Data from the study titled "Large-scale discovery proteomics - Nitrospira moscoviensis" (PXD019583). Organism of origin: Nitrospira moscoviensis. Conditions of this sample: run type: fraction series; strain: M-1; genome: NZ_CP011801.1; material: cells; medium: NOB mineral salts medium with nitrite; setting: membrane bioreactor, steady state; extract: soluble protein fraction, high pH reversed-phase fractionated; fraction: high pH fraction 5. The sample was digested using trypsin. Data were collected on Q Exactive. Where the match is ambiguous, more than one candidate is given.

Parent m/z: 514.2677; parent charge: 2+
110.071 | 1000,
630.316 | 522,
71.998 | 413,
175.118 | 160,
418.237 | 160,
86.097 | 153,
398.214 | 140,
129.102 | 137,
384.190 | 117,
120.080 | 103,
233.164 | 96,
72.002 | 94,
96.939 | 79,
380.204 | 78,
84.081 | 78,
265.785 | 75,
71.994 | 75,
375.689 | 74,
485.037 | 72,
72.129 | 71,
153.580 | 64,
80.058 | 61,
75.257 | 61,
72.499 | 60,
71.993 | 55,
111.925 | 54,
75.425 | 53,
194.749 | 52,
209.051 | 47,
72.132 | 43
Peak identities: {"86.097": "immonium L/I", "110.071": "immonium H", "120.080": "immonium F", "175.118": "y1", "233.164": "a2", "380.204": "b3-H2O", "384.190": "y7(2+)", "398.214": "b3", "418.237": "y4", "630.316": "y6"}
Candidate peptides: {"FIHPDGSVR": "high, 99%"}
Mods: none; Theoretical neutral mass: 1026.5247 Da; Mass error: -3.7 ppm; Bonds covered: 4 of 8; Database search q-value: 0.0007; Taxon: Nitrospira moscoviensis; Order not fixed by the main ion series: F1-I2, P4-D5, G6-V8